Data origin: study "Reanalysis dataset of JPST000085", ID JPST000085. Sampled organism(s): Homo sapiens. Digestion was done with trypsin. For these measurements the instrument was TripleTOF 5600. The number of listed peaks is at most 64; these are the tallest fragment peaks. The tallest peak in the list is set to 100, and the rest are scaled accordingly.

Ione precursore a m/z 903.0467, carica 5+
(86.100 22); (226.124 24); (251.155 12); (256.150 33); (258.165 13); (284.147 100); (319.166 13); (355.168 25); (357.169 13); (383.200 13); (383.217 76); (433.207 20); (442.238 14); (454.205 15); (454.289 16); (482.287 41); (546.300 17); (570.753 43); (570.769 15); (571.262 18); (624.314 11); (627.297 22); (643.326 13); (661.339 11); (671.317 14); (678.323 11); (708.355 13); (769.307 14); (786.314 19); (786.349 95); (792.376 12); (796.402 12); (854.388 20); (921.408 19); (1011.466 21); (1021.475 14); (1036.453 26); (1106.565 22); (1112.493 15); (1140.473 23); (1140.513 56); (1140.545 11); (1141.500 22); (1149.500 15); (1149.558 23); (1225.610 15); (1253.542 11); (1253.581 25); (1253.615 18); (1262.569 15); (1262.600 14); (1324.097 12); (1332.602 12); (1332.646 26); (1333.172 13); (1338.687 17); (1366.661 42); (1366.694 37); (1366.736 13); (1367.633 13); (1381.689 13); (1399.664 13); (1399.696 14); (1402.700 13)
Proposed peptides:
1. DNDGRLDPQELLPWVVPNNQGIAQEEALHLIDEMDLNGDK | strong
Modifications: none | Mass error: +5.8 ppm | Explained intensity: 39% | Bond coverage: 16 of 39 | Protein match: Reticulocalbin-2 (RCN2, Q14257) | Protein positions: 242-281 | Taxon: Homo sapiens | Observed mass: 4510.197 Da
Peak identities:
786.349	b7
1140.513	b10
570.753	b10^2+
1366.661	b12
1036.453	y9
1332.646	y24^2+
1253.581	b11
627.297	b11^2+
86.100	immonium L/I
1011.466	b9
433.207	y4
921.408	y8
546.300	y5
1149.500	y10
454.205	internal PNNQ
671.317	b6
1262.600	y11
769.307	b7-NH3
319.166	y3
1399.664	y12
792.376	y7
624.314	internal PNNQGI